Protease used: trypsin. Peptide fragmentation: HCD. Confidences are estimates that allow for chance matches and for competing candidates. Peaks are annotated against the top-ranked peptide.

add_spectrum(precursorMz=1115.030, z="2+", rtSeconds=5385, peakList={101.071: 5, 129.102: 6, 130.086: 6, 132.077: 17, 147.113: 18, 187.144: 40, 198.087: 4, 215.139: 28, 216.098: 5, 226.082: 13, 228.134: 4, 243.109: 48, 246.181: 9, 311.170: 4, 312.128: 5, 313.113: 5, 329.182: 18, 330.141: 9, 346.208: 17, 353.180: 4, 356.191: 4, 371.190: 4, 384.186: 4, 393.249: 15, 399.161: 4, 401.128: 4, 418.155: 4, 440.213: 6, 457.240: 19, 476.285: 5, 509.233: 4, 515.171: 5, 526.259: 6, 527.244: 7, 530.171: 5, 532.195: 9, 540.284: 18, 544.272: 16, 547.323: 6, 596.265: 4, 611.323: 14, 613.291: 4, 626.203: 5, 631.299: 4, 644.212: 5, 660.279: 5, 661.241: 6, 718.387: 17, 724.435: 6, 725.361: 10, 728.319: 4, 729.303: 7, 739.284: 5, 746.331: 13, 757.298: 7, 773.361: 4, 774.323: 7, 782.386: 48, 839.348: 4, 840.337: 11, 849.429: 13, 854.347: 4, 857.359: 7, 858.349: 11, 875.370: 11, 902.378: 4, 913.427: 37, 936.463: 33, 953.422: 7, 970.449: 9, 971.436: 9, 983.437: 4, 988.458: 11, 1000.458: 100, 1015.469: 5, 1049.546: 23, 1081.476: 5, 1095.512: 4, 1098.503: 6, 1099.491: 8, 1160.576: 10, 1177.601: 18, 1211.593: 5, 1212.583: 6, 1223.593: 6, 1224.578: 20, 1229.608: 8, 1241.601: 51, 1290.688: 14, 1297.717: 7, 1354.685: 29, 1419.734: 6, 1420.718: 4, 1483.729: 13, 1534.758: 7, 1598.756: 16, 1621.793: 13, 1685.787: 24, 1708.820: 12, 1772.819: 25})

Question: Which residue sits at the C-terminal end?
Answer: The residue is lysine (K).

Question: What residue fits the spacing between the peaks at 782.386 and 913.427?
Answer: Peak-to-peak difference 131.041; matches methionine (M), residue mass 131.040.

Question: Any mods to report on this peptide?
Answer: Yes, the peptide bears oxidation on M17.

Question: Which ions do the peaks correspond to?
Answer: 101.07 imm. Q; 129.10 y1-H2O; 130.09 y1-NH3; 147.11 y1; 187.14 a2; 198.09 QS-H2O internal; 215.14 b2; 216.10 QS internal; 228.13 LN internal; 243.11 NQ internal; 246.18 y2; 311.17 b3-H2O; 312.13 NQS-H2O internal; 329.18 b3; 330.14 NQS internal; 353.18 ELQ-H2O internal; 356.19 LNQ internal; 371.19 ELQ internal; 393.25 y3; 418.16 QSSD internal; 440.21 b4-NH3; 457.24 b4; 476.29 y4-CH4SO; 526.26 b5-H2O; 527.24 b5-NH3; 540.28 y4; 544.27 b5; 547.32 y5-CH4SO; 611.32 y5; 613.29 b6-H2O; 631.30 b6; 718.39 y7-CH4SO; 725.36 y6; 728.32 b7-H2O; 729.30 b7-NH3; 746.33 b7; 782.39 y7; 849.43 y8-CH4SO; 857.36 b8-H2O; 858.35 b8-NH3; 875.37 b8; 913.43 y8; 936.46 y9-CH4SO; 970.45 b9-H2O; 971.44 b9-NH3; 983.44 y9-NH3; 988.46 b9; 1000.46 y9; 1049.55 y10-CH4SO; 1098.50 b10-H2O; 1099.49 b10-NH3; 1177.60 y11-CH4SO; 1211.59 b11-H2O; 1212.58 b11-NH3; 1223.59 y11-H2O; 1224.58 y11-NH3; 1229.61 b11; 1241.60 y11; 1290.69 y12-CH4SO; 1354.69 y12; 1419.73 y13-CH4SO; 1483.73 y13; 1534.76 y14-CH4SO; 1598.76 y14; 1621.79 y15-CH4SO; 1685.79 y15; 1708.82 y16-CH4SO; 1772.82 y16

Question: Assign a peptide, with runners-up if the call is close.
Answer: {"TLNQSSDELQLSMGNAM[Oxidation]FVK": "99%"}

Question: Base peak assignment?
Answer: The ion y9 accounts for m/z 1000.458: the last 9 residues (SMGNAMFVK), charge 1+.

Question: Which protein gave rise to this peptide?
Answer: Alpha-1-antichymotrypsin (SERPINA3, P01011), residues 125 to 144.

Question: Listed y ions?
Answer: y1, y2, y3, y4, y5, y6, y7, y8, y9, y11, y12, y13, y14, y15 and y16.

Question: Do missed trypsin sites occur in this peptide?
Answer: Count: 0.